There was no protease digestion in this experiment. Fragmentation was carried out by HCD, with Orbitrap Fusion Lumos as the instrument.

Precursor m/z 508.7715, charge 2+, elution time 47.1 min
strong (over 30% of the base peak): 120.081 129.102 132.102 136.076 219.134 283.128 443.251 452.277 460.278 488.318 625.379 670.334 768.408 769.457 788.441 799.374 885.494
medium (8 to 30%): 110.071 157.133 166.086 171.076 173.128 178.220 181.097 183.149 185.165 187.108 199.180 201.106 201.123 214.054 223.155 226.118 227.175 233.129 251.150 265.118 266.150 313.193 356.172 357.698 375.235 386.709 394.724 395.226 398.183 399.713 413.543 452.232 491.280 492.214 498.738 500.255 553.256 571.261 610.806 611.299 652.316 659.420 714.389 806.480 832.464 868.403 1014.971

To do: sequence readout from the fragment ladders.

Precursor m/z 508.7715 at 2+ works out to 1015.528 Da neutral mass.

Reading from the C-terminal end, the y series starts at water plus a proton (19.018):
y1 132.102: +113.084 = L/I
y2 219.134: +87.032 = S
y3 375.235: +156.101 = R
y4 488.318: +113.083 = L/I
y5 625.379: +137.061 = H
y6 788.441: +163.062 = Y
y7 885.494: +97.053 = P
Mass difference, last y ion to MH+: 131.04 = M

The matching peptide is MPYHIRSI; 1015.527 Da is its calculated mass. Caveat: nothing in these steps tells L from I.

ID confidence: very strong
Fragment annotation: 443.251 is y7^2 | 885.494 is y7 | 219.134 is y2 | 788.441 is y6 | 625.379 is y5 | 136.076 is immonium Y | 132.102 is y1 | 488.318 is y4 | 201.123 is y2-H2O | 110.071 is immonium H | 223.155 is int HI-CO | 394.724 is y6^2 | 398.183 is int PYH | 375.235 is y3 | 265.118 is b4^2 | 313.193 is y5^2 | 251.150 is int HI | 500.255 is prec-NH3^2 | 201.106 is a2
Probably co-isolated: FAHTNVESL (2+, m/z 509.25): 356.172 is b3 | 571.261 is b5 | 670.334 is b6 | 799.374 is b7